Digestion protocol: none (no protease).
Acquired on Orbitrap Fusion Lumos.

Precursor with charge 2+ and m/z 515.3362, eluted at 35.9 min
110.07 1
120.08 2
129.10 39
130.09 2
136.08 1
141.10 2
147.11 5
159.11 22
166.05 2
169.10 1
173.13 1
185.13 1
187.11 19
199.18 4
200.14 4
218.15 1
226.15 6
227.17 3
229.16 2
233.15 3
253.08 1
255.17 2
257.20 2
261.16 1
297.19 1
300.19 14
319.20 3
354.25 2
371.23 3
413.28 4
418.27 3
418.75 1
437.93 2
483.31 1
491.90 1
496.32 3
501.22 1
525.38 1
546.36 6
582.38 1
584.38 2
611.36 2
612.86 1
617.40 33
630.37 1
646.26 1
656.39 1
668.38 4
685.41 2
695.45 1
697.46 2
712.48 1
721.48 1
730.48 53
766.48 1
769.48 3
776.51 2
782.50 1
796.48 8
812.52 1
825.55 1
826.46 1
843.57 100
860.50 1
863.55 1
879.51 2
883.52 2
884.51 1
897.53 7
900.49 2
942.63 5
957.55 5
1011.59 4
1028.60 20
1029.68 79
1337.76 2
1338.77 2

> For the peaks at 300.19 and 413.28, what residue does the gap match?
Between the peaks lies a gap of 113.09, matching leucine or isoleucine (L/I), for which the residue mass is 113.08.

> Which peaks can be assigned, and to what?
129.10 y1-H2O, 130.09 y1-NH3, 147.11 y1, 159.11 a2, 169.10 b2-H2O, 185.13 internal-IA, 187.11 b2, 199.18 internal-II-CO, 200.14 y2-H2O, 218.15 y2, 227.17 internal-II, 300.19 b3, 319.20 y3, 413.28 b4, 418.27 y4, 546.36 y5, 617.40 y6, 712.48 y7-H2O, 730.48 y7, 812.52 b8, 825.55 y8-H2O, 843.57 y8, 942.63 y9

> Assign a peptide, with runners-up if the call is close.
1. SVIIAKVTAK | very high, 99%

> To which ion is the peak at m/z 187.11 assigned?
m/z 187.11 is labelled b2, which refers to the first 2 residues (SV), charge 1+.